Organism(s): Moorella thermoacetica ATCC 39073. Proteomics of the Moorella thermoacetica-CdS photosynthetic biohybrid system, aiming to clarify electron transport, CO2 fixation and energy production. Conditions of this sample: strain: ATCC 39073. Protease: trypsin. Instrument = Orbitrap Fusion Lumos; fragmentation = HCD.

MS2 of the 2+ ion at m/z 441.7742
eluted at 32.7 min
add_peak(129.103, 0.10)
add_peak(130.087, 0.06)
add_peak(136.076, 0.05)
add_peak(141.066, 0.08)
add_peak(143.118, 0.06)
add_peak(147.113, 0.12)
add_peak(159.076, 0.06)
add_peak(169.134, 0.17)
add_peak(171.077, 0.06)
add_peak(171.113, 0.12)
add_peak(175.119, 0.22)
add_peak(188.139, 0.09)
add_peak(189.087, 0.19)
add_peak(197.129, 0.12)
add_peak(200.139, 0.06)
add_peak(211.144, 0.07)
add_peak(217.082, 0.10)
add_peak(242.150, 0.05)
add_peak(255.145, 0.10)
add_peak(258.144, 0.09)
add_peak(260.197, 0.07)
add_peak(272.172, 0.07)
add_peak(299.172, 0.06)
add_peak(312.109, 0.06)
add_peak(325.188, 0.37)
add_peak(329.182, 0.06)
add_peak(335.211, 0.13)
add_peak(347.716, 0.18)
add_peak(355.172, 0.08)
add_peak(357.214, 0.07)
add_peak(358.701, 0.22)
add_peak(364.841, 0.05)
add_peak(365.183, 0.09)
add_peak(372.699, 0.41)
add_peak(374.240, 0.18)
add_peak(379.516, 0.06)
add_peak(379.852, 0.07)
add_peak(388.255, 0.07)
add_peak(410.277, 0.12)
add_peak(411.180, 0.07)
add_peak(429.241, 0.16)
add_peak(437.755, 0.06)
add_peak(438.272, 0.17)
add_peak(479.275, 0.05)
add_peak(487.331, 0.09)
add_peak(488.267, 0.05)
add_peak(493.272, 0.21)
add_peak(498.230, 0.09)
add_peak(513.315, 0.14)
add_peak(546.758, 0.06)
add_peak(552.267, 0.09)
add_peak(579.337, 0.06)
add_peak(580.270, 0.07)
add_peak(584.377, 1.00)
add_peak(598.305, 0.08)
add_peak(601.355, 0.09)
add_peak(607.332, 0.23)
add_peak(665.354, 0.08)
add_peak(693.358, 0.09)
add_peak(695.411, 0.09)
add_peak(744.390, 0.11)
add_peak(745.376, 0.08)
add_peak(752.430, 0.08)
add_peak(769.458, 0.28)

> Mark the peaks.
147.11 = y1 +K | 260.20 = y2 +I | 374.24 = y3 +N | 584.38 = y5 +PL | 769.46 = y7 +GQ | 171.11 = b2 +LG | 299.17 = b3 +Q | 129.10 = y1-H2O | 130.09 = y1-NH3 | 357.21 = y3-NH3 | 695.41 = y6-NH3 | 752.43 = y7-NH3 | 143.12 = a2 | 325.19 = internal PLN | 438.27 = internal PLNI

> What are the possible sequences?
LGQPLNIK
Match probability: 99%

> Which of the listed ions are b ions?
b2 and b3.